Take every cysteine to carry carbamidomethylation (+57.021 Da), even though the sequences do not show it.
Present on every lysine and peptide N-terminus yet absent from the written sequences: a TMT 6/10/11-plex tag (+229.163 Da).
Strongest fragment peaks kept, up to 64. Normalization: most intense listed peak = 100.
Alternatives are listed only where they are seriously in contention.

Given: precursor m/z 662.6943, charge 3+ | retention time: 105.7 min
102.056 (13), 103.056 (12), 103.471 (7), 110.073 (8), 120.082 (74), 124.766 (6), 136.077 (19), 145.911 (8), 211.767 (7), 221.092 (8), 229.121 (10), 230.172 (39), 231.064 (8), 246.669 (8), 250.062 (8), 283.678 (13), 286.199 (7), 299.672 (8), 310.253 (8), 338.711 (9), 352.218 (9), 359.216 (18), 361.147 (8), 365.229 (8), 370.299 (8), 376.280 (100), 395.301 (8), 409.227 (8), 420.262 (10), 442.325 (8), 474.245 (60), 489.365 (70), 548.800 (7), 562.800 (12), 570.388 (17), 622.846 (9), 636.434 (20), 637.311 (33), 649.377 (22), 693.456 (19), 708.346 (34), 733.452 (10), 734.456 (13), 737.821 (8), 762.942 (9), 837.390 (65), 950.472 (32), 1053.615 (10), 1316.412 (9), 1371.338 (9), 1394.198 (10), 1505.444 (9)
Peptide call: EN(+0.98)YAELLDDGFLK
ID confidence: 99%
Molecular formula: C85[13C]8H142N16[15N]2O29
Theoretical neutral mass: 1985.0399 Da
Precursor error: +10.6 ppm
Bond coverage: 10 of 12
Source protein: Collagen alpha-1(VI) chain (Col6a1, Q04857)
Location: 788-800
Neutral mass: 1985.061 Da
Stretches of unproven order: L7-D9
Fragment matches: y1 at 376.280, y2 at 489.365, y3 at 636.434, y4 at 693.456, b1 at 359.216, b2 at 474.245, b3 at 637.311, b4 at 708.346, b5 at 837.390, b6 at 950.472, internal-LD at 229.121, internal-DD at 231.064, immonium E at 102.056, immonium F at 120.082, immonium Y at 136.077, intact tag at 230.172

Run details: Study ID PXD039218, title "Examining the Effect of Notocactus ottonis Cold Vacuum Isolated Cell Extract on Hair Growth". Sample conditions: organism: Mus musculus; material: skin; treatment: vehicle (propylene glycol, ethanol, water); time: 1 week; fraction: 4. Enzyme used for proteolysis: trypsin. The fragmentation method was HCD, and the measurements were made on Q Exactive.